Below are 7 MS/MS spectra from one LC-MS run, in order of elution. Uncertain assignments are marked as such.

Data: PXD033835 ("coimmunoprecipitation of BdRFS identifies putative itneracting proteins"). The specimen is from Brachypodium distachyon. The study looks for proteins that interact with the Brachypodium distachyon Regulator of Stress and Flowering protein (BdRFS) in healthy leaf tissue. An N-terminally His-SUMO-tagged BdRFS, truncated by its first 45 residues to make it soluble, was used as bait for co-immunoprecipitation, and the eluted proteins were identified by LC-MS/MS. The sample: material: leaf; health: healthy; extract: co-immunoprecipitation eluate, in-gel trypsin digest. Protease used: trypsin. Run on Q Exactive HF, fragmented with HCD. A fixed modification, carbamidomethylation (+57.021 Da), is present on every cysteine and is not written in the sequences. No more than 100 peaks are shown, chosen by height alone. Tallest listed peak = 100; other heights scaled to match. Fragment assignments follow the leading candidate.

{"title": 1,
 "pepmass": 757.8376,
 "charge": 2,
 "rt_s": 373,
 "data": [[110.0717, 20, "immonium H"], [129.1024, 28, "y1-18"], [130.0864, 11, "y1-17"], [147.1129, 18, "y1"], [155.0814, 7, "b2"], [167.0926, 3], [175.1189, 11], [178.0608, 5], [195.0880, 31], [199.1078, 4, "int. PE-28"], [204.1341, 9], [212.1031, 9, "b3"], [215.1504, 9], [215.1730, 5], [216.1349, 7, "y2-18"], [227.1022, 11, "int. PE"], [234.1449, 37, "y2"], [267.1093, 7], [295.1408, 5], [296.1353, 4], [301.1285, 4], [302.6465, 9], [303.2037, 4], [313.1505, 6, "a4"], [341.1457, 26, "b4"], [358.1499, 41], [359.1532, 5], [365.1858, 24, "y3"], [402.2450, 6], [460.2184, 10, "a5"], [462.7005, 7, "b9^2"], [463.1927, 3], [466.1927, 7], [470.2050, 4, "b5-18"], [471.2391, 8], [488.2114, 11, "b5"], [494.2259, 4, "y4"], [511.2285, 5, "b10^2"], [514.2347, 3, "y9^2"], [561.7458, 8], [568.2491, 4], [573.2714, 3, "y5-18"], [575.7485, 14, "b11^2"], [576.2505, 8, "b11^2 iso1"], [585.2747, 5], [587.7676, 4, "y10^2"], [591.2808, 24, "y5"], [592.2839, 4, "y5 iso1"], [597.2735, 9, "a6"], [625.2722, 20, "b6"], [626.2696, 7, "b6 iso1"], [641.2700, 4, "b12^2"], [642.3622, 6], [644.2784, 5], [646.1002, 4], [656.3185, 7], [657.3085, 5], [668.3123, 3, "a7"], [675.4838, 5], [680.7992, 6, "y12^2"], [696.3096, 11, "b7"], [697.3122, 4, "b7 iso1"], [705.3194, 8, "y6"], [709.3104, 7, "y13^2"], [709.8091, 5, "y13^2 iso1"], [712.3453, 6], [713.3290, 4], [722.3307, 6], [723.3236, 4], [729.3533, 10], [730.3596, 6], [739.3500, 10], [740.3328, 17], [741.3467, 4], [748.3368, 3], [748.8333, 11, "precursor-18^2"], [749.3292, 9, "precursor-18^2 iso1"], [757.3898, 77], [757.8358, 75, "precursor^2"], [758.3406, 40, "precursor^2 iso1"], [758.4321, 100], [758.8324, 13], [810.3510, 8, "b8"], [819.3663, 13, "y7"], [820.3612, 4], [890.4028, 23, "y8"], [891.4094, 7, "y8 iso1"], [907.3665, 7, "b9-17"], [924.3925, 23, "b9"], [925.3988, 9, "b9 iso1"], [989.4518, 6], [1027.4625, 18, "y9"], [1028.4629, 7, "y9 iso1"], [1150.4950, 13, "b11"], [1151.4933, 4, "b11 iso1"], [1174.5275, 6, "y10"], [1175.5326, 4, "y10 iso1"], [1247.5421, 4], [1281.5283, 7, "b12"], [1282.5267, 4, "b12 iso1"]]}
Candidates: {"PGGEFHANNPEMSK": "high, 99%"}
Chemical formula: C64H95N19O22S
Matched intensity: 58%
Measured neutral mass: 1513.661 Da

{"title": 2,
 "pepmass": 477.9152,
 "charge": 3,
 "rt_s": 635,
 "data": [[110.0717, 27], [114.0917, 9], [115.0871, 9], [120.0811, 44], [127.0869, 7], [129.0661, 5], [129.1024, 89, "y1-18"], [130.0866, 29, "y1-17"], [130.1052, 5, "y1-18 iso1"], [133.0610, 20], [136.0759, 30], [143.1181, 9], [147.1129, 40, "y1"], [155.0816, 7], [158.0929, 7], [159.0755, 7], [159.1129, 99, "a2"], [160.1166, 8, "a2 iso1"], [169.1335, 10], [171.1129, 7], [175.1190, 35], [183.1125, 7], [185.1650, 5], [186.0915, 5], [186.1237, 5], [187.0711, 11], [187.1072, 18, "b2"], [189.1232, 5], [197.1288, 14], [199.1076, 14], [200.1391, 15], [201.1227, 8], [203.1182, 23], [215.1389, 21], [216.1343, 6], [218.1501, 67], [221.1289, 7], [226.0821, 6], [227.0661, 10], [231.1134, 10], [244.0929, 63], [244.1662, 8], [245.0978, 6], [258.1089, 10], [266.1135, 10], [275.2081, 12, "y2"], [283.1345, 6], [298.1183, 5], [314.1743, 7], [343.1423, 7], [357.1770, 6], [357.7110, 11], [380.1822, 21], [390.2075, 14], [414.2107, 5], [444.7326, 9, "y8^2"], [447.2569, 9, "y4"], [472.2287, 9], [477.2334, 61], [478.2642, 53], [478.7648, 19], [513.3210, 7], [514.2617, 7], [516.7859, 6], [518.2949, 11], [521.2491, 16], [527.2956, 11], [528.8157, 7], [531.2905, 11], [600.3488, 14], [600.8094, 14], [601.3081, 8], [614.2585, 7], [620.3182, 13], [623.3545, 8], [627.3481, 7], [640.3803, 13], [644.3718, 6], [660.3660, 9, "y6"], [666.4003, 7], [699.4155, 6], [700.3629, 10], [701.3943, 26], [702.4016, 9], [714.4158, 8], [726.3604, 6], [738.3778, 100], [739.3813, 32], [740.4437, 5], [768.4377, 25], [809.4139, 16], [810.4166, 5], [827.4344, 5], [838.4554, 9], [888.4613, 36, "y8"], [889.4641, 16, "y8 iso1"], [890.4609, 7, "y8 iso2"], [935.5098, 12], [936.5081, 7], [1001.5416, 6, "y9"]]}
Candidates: {"SVDQLPMNVGDKK selected as M+1": "fairly high, 95%"}
Chemical formula: C60H103N17O21S
Matched intensity: 24%
Measured neutral mass: 1430.724 Da (M+1 peak)

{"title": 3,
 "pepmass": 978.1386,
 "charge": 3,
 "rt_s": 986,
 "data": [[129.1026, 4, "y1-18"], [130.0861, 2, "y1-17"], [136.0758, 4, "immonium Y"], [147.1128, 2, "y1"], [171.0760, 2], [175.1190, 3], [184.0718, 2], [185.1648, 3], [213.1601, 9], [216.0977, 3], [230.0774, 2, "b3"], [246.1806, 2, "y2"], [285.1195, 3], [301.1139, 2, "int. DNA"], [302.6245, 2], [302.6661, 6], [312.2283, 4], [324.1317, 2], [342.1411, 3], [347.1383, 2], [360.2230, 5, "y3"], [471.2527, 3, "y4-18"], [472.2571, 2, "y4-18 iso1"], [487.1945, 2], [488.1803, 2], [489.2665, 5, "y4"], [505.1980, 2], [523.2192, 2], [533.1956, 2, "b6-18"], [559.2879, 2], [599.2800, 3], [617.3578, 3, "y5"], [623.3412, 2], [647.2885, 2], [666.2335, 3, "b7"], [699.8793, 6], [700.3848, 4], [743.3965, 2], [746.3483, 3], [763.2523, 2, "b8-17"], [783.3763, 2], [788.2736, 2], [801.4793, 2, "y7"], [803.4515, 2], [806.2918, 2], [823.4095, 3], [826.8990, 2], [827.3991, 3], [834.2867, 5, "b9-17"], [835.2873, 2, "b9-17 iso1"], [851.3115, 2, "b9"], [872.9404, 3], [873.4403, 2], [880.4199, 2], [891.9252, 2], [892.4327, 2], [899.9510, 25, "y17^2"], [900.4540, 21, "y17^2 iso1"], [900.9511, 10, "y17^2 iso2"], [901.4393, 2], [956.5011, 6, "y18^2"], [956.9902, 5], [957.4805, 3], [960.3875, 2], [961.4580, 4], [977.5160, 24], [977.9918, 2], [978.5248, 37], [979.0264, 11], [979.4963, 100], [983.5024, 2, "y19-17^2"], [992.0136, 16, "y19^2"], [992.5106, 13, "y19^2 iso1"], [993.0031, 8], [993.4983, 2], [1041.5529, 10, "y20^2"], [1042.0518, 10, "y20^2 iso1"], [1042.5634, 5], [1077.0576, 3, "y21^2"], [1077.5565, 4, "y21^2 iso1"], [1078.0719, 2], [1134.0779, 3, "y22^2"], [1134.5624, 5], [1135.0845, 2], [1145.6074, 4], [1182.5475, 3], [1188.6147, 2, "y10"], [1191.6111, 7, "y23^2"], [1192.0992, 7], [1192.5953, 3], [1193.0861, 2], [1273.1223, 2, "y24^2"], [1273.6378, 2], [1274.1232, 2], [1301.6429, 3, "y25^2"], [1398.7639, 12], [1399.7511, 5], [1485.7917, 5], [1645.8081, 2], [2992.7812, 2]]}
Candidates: {"GGS(+27.99)TGYDNAVALPAGGRGDEEELAKENVK": "low, 55%", "GGST(+27.99)GYDNAVALPAGGRGDEEELAKENVK": "very low, 30%"}
Measured neutral mass: 2931.394 Da

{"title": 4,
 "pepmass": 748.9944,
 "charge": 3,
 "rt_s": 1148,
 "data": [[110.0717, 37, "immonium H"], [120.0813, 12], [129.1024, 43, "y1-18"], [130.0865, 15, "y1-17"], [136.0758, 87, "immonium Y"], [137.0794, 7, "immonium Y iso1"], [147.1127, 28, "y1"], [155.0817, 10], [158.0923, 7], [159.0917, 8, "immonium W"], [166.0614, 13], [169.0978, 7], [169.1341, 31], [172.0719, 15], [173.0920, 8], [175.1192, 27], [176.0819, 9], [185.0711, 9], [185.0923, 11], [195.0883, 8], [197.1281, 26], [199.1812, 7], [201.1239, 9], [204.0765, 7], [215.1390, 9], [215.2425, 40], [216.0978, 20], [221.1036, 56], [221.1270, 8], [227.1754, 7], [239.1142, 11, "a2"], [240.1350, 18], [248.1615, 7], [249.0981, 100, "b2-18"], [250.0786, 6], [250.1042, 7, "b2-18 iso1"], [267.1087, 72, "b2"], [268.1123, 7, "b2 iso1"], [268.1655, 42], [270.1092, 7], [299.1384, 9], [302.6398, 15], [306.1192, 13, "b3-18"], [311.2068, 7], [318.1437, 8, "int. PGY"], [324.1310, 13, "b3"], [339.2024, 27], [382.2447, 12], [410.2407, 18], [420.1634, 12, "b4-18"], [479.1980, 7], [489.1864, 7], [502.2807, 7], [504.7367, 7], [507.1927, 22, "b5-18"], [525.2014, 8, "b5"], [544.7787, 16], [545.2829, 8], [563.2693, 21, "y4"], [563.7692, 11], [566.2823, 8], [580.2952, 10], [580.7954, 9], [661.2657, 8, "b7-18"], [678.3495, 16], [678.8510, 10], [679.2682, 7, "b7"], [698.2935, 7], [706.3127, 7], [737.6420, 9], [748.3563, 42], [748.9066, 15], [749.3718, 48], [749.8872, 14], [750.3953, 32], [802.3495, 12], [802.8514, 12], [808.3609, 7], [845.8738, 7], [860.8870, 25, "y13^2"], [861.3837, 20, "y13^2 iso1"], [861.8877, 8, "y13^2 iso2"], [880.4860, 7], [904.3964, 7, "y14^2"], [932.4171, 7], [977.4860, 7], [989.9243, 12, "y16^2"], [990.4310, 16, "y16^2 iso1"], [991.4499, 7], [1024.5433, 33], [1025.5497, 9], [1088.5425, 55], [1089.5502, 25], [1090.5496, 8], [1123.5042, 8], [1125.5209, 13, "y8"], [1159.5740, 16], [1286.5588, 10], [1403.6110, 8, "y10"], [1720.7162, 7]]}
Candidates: {"EHGNSPGYYDGRYWT(-18.01)M(+15.99)WK": "medium, 75%"}
Measured neutral mass: 2243.961 Da

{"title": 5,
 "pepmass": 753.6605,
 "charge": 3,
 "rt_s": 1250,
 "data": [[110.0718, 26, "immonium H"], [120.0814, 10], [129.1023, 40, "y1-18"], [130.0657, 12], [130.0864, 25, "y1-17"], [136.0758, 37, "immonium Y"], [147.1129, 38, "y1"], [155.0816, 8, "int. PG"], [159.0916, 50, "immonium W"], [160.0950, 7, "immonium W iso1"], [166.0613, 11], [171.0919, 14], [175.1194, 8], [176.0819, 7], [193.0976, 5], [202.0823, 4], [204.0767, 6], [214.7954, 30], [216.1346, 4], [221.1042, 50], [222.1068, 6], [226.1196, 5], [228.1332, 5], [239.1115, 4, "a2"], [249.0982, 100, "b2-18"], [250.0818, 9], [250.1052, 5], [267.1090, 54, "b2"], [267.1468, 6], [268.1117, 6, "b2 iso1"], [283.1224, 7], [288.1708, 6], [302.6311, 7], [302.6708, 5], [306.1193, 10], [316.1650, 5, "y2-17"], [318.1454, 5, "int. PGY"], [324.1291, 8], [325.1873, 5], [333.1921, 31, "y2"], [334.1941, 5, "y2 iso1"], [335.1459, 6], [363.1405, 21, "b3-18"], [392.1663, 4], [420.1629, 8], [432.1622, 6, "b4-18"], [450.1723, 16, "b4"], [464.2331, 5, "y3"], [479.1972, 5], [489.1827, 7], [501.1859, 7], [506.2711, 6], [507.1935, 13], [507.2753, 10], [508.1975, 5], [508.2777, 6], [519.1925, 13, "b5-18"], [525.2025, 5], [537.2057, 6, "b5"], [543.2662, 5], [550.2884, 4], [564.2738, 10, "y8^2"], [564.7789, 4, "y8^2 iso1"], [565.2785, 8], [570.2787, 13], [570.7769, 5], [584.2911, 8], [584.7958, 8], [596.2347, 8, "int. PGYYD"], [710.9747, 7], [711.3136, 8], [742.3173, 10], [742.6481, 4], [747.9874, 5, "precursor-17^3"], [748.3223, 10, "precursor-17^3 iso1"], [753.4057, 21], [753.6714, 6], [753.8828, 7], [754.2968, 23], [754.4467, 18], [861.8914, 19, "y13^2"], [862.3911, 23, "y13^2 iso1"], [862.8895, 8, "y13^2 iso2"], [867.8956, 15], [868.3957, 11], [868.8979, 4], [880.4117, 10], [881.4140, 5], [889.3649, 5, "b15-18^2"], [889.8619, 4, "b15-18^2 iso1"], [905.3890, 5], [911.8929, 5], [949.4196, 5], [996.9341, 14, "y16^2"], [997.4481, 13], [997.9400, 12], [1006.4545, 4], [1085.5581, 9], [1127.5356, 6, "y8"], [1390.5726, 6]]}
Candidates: {"EHNS(-18.01)SPGYYDGRYWTMWK": "very low, 35%"}
Measured neutral mass: 2257.960 Da

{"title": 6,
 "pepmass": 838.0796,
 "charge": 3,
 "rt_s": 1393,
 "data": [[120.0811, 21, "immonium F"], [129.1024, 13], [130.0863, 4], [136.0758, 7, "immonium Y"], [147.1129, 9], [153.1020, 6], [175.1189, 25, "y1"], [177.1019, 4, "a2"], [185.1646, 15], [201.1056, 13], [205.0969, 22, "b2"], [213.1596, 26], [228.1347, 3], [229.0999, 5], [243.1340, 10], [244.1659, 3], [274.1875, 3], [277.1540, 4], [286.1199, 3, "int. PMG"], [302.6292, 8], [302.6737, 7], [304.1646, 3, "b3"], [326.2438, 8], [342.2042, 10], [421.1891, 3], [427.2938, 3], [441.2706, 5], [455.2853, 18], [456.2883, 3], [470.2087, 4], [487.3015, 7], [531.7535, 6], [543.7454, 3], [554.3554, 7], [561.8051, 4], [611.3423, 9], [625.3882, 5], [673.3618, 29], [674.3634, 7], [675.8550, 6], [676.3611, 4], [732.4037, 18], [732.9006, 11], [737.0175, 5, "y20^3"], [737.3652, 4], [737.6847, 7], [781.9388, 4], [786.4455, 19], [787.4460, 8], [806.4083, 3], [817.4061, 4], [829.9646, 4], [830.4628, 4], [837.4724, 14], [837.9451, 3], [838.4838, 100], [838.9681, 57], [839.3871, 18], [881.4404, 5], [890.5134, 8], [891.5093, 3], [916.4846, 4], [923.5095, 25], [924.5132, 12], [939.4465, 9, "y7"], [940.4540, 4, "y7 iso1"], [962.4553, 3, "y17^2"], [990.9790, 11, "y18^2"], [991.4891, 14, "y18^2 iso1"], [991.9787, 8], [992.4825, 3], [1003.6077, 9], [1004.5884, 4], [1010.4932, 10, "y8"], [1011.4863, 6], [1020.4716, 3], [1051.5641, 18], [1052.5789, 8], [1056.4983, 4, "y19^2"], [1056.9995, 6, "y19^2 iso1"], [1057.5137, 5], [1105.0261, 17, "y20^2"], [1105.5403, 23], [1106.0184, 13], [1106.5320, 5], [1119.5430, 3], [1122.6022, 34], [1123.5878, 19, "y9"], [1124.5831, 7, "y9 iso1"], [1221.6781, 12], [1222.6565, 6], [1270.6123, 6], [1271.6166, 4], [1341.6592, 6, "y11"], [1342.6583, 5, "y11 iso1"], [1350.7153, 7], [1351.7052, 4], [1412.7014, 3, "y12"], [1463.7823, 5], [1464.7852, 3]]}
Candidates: {"FGVPMGYGGPHAAFLAT(+27.99)SQEYKR": "low, 45%", "FGVPMGYGGPHAAFLATS(+27.99)QEYKR": "low, 40%"}
Measured neutral mass: 2511.217 Da

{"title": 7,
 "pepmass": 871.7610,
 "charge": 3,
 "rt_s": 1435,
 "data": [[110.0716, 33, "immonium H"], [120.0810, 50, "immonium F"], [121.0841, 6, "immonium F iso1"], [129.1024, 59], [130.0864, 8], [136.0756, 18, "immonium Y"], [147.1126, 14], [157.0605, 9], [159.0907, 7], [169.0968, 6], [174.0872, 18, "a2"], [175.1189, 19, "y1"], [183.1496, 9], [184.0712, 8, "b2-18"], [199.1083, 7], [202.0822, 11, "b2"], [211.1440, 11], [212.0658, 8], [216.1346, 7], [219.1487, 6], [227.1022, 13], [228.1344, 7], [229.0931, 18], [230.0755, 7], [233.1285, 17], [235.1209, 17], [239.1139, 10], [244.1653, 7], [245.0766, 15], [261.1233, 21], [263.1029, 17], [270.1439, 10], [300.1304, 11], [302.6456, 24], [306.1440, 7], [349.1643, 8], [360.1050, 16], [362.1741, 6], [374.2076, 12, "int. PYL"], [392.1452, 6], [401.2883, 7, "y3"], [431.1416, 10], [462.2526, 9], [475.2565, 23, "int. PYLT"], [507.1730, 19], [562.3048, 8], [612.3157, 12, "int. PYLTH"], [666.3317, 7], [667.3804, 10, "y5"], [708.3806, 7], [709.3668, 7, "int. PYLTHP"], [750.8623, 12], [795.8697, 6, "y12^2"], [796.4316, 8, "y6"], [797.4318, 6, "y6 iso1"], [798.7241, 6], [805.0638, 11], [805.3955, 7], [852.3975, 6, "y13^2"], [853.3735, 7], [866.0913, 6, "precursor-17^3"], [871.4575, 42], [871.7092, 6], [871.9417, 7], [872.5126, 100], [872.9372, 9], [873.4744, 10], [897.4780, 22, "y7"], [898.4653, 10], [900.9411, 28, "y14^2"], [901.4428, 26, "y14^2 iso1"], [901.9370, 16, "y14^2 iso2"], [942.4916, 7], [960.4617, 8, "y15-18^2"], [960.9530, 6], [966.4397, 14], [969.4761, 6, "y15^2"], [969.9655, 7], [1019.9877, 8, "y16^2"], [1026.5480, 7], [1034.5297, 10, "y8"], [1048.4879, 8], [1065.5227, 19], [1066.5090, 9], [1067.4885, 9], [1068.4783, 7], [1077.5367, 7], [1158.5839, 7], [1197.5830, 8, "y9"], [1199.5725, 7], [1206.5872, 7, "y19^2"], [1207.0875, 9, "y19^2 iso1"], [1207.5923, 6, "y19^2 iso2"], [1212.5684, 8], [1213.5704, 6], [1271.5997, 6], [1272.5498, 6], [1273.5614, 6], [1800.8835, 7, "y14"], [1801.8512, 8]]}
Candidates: {"NSPYLTHPIFS(+27.99)MYHTEHELLR": "fairly high, 85%"}
Chemical formula: C119H173N31O34S
Matched intensity: 34%
Measured neutral mass: 2612.261 Da